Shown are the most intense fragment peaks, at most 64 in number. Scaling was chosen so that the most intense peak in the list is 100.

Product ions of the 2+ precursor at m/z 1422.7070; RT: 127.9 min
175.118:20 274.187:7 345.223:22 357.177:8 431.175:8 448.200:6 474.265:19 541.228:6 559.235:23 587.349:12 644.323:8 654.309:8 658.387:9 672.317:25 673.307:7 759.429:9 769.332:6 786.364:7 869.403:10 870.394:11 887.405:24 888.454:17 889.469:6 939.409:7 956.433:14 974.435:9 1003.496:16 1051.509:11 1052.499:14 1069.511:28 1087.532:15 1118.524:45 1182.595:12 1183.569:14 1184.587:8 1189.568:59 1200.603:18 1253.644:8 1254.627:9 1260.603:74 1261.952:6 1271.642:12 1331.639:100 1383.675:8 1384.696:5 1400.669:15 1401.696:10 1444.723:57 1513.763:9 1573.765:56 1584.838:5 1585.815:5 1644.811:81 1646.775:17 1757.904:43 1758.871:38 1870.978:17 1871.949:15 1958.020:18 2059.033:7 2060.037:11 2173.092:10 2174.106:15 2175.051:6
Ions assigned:
- 175.12: y1+ +R
- 274.19: y2+ +V
- 345.22: y3+ +A
- 474.27: y4+ +E
- 587.35: y5+ +L
- 658.39: y6+ +A
- 759.43: y7+ +T
- 1003.50: y9+ +DE
- 1118.52: y10+ +D
- 1189.57: y11+ +A
- 1260.60: y12+ +A
- 1331.64: y13+ +A
- 1444.72: y14+ +I
- 1573.77: y15+ +E
- 1644.81: y16+ +A
- 1757.90: y17+ +L
- 1870.98: y18+ +L
- 1958.02: y19+ +S
- 2059.03: y20+ +T
- 2173.09: y21+ +N
- 431.18: b4+
- 559.24: b5+ +Q
- 672.32: b6+ +L
- 786.36: b7+ +N
- 887.41: b8+ +T
- 974.44: b9+ +S
- 1087.53: b10+ +L
- 1200.60: b11+ +L
- 1271.64: b12+ +A
- 1400.67: b13+ +E
- 1513.76: b14+ +I
- 541.23: b5-H2O+
- 654.31: b6-H2O+
- 769.33: b7-NH3+
- 869.40: b8-H2O+
- 870.39: b8-NH3+
- 956.43: b9-H2O+
- 1069.51: b10-H2O+
- 1182.60: b11-H2O+
- 1183.57: b11-NH3+
- 1253.64: b12-H2O+
- 1254.63: b12-NH3+
- 1383.68: b13-NH3+
- 644.32: a6+
- 357.18: IDQ internal
- 2060.04: y20+ isotope
- 2174.11: y21+ isotope
Proposed sequence: SDIDQLNTSLLAEIAAADDETALEAVR, 99%
Modifications: none; Chemical formula: C119H198N32O48; Theoretical neutral mass: 2843.4036 Da; Intensity explained: 85%; Bond coverage: 22 of 26; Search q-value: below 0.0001; Residues the ladder does not order: S1-D4, D19-E20

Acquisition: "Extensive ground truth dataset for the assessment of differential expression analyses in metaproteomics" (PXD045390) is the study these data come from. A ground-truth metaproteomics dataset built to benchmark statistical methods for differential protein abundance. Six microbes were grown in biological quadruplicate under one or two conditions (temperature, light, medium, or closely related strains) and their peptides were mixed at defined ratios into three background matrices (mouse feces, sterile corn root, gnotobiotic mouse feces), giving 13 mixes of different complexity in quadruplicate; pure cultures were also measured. The enzyme used for digestion was trypsin. Fragmentation was carried out by HCD, with Orbitrap Exploris 480 as the instrument.